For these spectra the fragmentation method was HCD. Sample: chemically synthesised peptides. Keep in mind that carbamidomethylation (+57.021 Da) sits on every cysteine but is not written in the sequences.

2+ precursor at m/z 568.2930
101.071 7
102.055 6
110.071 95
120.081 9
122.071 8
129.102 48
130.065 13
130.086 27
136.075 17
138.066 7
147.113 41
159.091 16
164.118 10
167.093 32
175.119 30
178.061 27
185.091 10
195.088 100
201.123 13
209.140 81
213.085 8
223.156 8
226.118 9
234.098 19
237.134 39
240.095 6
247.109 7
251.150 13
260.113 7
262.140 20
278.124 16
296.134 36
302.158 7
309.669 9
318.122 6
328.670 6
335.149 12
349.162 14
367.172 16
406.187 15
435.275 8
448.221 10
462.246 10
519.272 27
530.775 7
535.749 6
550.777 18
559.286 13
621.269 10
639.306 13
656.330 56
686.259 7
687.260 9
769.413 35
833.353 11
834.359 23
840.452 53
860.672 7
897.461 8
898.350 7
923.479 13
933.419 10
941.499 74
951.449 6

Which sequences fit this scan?
  GHTALHLACR (prob. 99%)

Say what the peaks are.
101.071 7 ?
102.055 6 ?
110.071 95 H immonium
120.081 9 ?
122.071 8 ?
129.102 48 ?
130.065 13 ?
130.086 27 ?
136.075 17 ?
138.066 7 ?
147.113 41 ?
159.091 16 ?
164.118 10 ?
167.093 32 a2
175.119 30 y1
178.061 27 ?
185.091 10 ?
195.088 100 b2
201.123 13 ?
209.140 81 ?
213.085 8 ?
223.156 8 int. LH-28
226.118 9 ?
234.098 19 ?
237.134 39 ?
240.095 6 ?
247.109 7 ?
251.150 13 int. LH
260.113 7 ?
262.140 20 ?
278.124 16 b3-18
296.134 36 b3
302.158 7 ?
309.669 9 ?
318.122 6 y2-17
328.670 6 y5^2+
335.149 12 y2
349.162 14 b4-18
367.172 16 b4
406.187 15 y3
435.275 8 int. ALHL
448.221 10 ?
462.246 10 b5-18
519.272 27 y4
530.775 7 y9-18^2+
535.749 6 ?
550.777 18 ?
559.286 13 precursor-18^2+
621.269 10 ?
639.306 13 y5-17
656.330 56 y5
686.259 7 ?
687.260 9 ?
769.413 35 y6
833.353 11 ?
834.359 23 ?
840.452 53 y7
860.672 7 ?
897.461 8 ?
898.350 7 ?
923.479 13 ?
933.419 10 ?
941.499 74 y8
951.449 6 ?